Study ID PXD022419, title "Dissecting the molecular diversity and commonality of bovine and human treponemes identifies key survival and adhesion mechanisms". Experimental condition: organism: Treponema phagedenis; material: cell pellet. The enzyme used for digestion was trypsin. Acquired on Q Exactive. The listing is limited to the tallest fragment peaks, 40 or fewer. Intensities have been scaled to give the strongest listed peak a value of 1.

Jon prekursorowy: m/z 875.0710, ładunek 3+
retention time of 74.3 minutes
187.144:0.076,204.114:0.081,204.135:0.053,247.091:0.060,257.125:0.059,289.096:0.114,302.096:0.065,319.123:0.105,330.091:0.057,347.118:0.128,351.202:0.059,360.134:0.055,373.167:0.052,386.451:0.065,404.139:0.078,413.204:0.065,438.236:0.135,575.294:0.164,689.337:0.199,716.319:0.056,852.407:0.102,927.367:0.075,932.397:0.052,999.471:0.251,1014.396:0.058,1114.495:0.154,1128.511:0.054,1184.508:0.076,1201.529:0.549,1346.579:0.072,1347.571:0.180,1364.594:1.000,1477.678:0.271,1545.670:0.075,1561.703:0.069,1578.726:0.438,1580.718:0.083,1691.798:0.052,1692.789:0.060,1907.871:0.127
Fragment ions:
y2 +GK 204.14
y3 +F 351.20
y4 +S 438.24
y5 +H 575.29
y6 +N 689.34
y7 +Y 852.41
y8 +F 999.47
y9 +D 1114.50
y10 +S 1201.53
y11 +Y 1364.59
y12 +I 1477.68
y13 +T 1578.73
y14 +L 1691.80
y16 +DT 1907.87
b2 +WC[Carbamidomethyl] 347.12
b3 +G 404.14
b7 716.32
b9 +DT 932.40
y10-NH3 1184.51
y11-H2O 1346.58
y11-NH3 1347.57
y13-NH3 1561.70
b11-H2O 1128.51
a2 319.12
int GAAG 257.13
int C[Carbamidomethyl]GA 289.10
int C[Carbamidomethyl]GAA 360.13
y14 isotope 1692.79
Peptide: WC[Carbamidomethyl]GAAGIDTLTIYSDFYNHSFGK, very strong
PTMs: carbamidomethylation on C2; Chemical formula: C120H167N29O36S; Mass error: +2.4 ppm; Explained intensity: 85%; Cleavages seen: 16 of 22; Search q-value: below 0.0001; Neutral mass: 2622.191 Da; Order not fixed by the main ion series: W1-C2, A4-I7, D8-T9, G22-K23